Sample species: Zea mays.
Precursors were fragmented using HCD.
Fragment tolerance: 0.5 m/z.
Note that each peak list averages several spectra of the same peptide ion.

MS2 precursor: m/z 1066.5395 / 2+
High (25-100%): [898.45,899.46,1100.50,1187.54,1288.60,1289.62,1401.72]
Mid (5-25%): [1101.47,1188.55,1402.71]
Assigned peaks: 898.45: y10; 1100.50: y12; 1187.54: y13; 1288.60: y14; 1401.72: y15; 899.46: y10 iso1; 1188.55: y13 iso1; 1289.62: y14 iso1; 1402.71: y15 iso1
Possible peptides: {"SQDLSSLLTSSDPSAAPAVGTK": "60%"}